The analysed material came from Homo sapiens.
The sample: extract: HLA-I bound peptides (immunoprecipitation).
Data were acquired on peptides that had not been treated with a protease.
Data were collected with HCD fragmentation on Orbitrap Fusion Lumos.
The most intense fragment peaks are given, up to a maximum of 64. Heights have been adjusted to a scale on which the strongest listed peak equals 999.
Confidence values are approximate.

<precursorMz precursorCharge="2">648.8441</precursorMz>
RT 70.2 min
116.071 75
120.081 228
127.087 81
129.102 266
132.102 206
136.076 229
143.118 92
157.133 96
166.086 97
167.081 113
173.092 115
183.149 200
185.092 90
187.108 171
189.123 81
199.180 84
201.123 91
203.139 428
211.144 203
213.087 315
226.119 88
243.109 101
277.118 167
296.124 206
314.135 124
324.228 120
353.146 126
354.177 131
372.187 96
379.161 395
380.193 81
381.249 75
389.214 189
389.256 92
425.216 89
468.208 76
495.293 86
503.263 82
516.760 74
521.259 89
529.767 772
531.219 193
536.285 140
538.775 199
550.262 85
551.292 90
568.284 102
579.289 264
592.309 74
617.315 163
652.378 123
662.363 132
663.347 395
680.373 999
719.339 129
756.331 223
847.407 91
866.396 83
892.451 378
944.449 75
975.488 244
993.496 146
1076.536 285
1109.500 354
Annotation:
132.102	y(1) +L
203.139	y(2) +A
617.315	y(6)
211.144	b(2) +PI
324.228	b(3) +I
381.249	b(4) +G
495.293	b(5) +N
680.373	b(8) +GGA
892.451	b(10) +PD
993.496	b(11) +T
592.309	b(7)-NH3
662.363	b(8)-H2O
663.347	b(8)-NH3
975.488	b(11)-H2O
1076.536	b(12)-H2O
183.149	a(2)
652.378	a(8)
226.119	GAP internal
296.124	PDT-H2O internal
314.135	PDT internal
Candidates:
  PIIGNGGAPDTTAL, 0.99
Modifications: none | Elemental formula: C56H93N15O20 | Organism: Homo sapiens | Precursor neutral mass: 1295.674 Da | Stretches of unproven order: P1-I2, G6-A8, P9-D10